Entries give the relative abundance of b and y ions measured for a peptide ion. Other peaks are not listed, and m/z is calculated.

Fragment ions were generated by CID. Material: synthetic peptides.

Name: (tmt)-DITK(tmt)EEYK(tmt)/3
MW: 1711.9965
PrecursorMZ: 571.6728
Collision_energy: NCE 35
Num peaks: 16
188.64 51 y1++
345.20 692 b1
376.28 333 y1
458.28 435 b2
523.32 897 b5++
539.34 819 y2
559.33 128 b3
577.84 256 y5++
587.84 717 b6++
628.37 487 y6++
668.38 461 y3
669.37 589 b7++
684.91 999 y7++
797.42 282 y4
1045.63 26 b5
1174.67 51 b6

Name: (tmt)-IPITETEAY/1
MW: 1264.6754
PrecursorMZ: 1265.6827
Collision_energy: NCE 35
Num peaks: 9
440.31 10 b2
553.39 90 b3
654.44 60 b4
713.30 20 y6
783.48 220 b5
884.53 130 b6
923.44 320 y8
1013.57 629 b7
1084.61 999 b8

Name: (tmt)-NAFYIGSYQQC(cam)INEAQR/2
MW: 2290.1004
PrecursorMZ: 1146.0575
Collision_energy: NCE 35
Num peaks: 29
344.21 100 b1
374.21 50 y3
415.25 150 b2
503.26 20 y4
562.32 450 b3
617.30 80 y5
655.30 10 y10++
698.82 20 y11++
725.38 569 b4
730.38 30 y6
838.47 420 b5
890.41 180 y7
895.49 220 b6
982.52 160 b7
1018.47 70 y8
1273.64 100 b9
1309.60 210 y10
1396.63 250 y11
1401.70 110 b10
1453.65 999 y12
1561.73 60 b11
1566.73 440 y13
1674.81 80 b12
1729.80 240 y14
1788.86 60 b13
1876.86 170 y15
1917.90 70 b14
1947.90 120 y16
1988.94 30 b15

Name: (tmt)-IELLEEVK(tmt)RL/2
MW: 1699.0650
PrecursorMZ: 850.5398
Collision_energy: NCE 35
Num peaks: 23
288.20 20 y2
343.25 230 b1
437.29 40 y5++
472.30 569 b2
501.81 20 y6++
558.35 70 y7++
585.38 400 b3
614.89 260 y8++
645.46 120 y3
679.42 100 y9++
698.46 370 b4
706.94 200 b8++
744.53 480 y4
784.99 999 b9++
827.51 709 b5
873.57 509 y5
956.55 430 b6
1002.61 350 y6
1055.62 120 b7
1115.70 380 y7
1228.78 390 y8
1357.83 440 y9
1412.88 120 b8

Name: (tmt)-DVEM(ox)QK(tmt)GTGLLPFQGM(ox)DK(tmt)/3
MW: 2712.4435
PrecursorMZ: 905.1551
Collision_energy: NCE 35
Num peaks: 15
376.28 187 y1
534.27 187 y7++
573.31 62 b3
682.37 62 b8++
695.36 125 y4
710.88 62 b9++
767.42 312 b10++
823.96 999 b11++
872.49 62 b12++
946.02 62 b13++
1010.05 125 b14++
1067.54 562 y7
1169.59 250 b17++
1180.62 62 y8
1646.92 125 b11

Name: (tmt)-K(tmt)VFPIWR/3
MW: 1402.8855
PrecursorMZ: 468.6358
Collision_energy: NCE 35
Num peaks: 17
175.12 180 y1
286.17 10 y4++
294.22 270 b1++
343.75 599 b2++
361.20 40 y2
409.24 10 y6++
417.29 709 b3++
474.28 30 y3
522.35 999 b5++
571.34 450 y4
587.43 160 b1
615.39 240 b6++
686.50 30 b2
718.40 140 y5
817.47 110 y6
833.56 60 b3
1043.70 50 b5

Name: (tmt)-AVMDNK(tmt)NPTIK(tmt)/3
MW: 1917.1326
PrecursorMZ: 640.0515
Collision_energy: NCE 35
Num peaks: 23
301.21 196 b1
344.23 39 y4++
376.28 725 y1
400.28 215 b2
401.26 78 y5++
489.36 176 y2
531.32 215 b3
559.33 353 b6++
579.88 313 y6++
590.41 196 y3
616.35 999 b7++
646.34 744 b4
664.87 78 b8++
687.46 901 y4
694.42 176 y8++
715.40 157 b9++
759.94 235 y9++
760.39 235 b5
771.94 392 b10++
801.50 490 y5
809.47 450 y10++
1117.64 78 b6
1231.69 20 b7

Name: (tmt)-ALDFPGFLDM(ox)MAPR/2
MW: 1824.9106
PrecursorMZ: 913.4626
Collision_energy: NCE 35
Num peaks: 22
272.17 10 y2
301.21 70 b1
343.21 10 y3
414.29 80 b2
529.32 999 b3
621.28 270 y5
649.31 10 y11++
676.39 260 b4
736.31 20 y6
773.44 20 b5
830.46 30 b6
849.40 20 y7
977.53 40 b7
996.46 10 y8
1053.49 50 y9
1090.61 40 b8
1150.54 230 y10
1205.64 440 b9
1297.61 400 y11
1412.63 50 y12
1525.72 40 y13
1554.75 20 b12

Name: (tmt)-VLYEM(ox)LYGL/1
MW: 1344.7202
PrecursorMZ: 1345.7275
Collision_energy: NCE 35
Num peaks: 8
442.32 70 b2
605.39 150 b3
734.43 360 b4
881.46 260 b5
994.55 699 b6
1017.50 20 y8
1157.61 999 b7
1214.63 460 b8

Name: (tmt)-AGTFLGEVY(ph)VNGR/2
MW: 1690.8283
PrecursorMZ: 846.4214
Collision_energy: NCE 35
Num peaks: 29
301.21 270 b1
346.18 130 y3
358.23 180 b2
394.18 40 y6++
445.25 160 y4
458.70 110 y7++
459.28 280 b3
487.21 70 y8++
543.75 210 y9++
606.34 539 b4
617.29 110 y10++
667.81 90 y11++
688.28 440 y5
696.32 120 y12++
719.43 619 b5
776.45 440 b6
787.35 989 y6
905.49 969 b7
916.39 130 y7
973.41 999 y8
1004.56 589 b8
1086.50 430 y9
1233.57 260 y10
1247.59 290 b9
1334.61 280 y11
1346.66 250 b10
1391.64 260 y12
1460.70 140 b11
1517.72 300 b12

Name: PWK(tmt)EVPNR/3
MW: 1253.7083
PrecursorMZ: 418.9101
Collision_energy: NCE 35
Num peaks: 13
175.12 20 y1
284.14 150 b2
307.67 10 y5++
321.20 300 b3++
386.21 999 y3
435.26 370 b5++
483.78 10 b6++
485.28 80 y4
486.30 619 y6++
540.81 20 b7++
579.34 240 y7++
614.33 70 y5
641.40 10 b3

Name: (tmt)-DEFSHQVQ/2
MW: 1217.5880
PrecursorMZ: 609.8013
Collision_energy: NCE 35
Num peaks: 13
246.14 20 y2
345.20 20 b1
374.20 10 y3
423.20 60 b5++
474.24 30 b2
487.23 999 b6++
511.26 20 y4
536.77 380 b7++
621.31 20 b3
708.34 40 b4
845.40 110 b5
973.46 50 b6
1072.53 10 b7

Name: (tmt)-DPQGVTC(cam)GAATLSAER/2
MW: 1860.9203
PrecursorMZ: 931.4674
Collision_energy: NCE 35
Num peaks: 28
345.20 440 b1
442.25 20 b2
462.23 50 y4
570.31 70 b3
575.31 30 y5
627.33 130 b4
676.36 50 y6
726.40 210 b5
747.40 90 y7
759.37 100 y15++
818.44 40 y8
827.45 60 b6
875.46 130 y9
987.48 50 b7
1035.49 130 y10
1044.50 40 b8
1115.54 80 b9
1136.54 370 y11
1186.57 80 b10
1235.60 60 y12
1287.62 40 b11
1292.63 200 y13
1400.70 40 b12
1420.68 20 y14
1487.74 20 b13
1517.74 999 y15
1558.77 20 b14
1687.82 70 b15

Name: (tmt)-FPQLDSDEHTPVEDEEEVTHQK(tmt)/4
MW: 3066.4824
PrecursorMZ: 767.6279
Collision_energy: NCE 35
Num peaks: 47
248.15 40 y4+++
321.20 40 y3++
371.72 40 y4++
376.28 140 y1
377.24 60 b1
485.78 40 y6++
504.33 160 y2
550.30 40 y7++
556.95 40 y12+++
590.63 20 y13+++
602.35 60 b3
614.82 60 y8++
636.32 120 y14+++
641.39 160 y3
649.81 160 b9++
672.34 20 y9++
679.33 80 y15+++
700.34 440 b10++
715.43 60 b4
717.67 60 y16+++
736.86 280 y10++
742.44 180 y4
746.68 619 y17+++
748.86 80 b11++
785.03 20 y18+++
786.39 40 y11++
798.40 60 b12++
822.72 20 y19+++
830.46 180 b5
834.92 999 y12++
841.51 40 y5
855.39 60 b20+++
862.92 40 b13++
865.41 20 y20+++
885.44 240 y13++
898.08 140 b21+++
917.49 20 b6
920.43 80 b14++
953.97 40 y14++
970.55 80 y6
984.95 40 b15++
1018.49 20 y15++
1032.52 200 b7
1049.48 60 b16++
1114.00 100 b17++
1161.56 120 b8
1163.53 60 b18++